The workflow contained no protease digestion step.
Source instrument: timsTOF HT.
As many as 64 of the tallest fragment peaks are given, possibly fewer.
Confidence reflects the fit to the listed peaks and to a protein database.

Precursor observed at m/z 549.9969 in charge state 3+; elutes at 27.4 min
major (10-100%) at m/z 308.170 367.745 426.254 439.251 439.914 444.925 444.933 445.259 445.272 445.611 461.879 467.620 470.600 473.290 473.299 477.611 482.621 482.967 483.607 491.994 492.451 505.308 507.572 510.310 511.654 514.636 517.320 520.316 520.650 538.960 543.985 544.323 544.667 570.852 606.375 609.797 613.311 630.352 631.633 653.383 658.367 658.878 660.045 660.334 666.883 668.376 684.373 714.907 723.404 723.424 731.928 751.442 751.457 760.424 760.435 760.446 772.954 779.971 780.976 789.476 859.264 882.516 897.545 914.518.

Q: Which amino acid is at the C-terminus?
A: A, alanine.

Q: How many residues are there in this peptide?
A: Peptide length = 15 residues.

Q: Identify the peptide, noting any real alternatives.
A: KGPRPVVYLQHGLLA, probability 0.99

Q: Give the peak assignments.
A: 510.310 [y5], 751.442 [y7], 914.518 [y8], 731.928 [y13++], 760.446 [y14++], 367.745 [b7++], 897.545 [b8], 666.883 [b12++], 723.424 [b13++], 779.971 [b14++], 658.367 [b12-NH3++], 714.907 [b13-NH3++], 543.985 [precursor-H2O+++], 544.323 [precursor-NH3+++]

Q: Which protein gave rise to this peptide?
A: Lysosomal acid lipase/cholesteryl ester hydrolase (Lipa, Q9Z0M5), residues 74 to 88.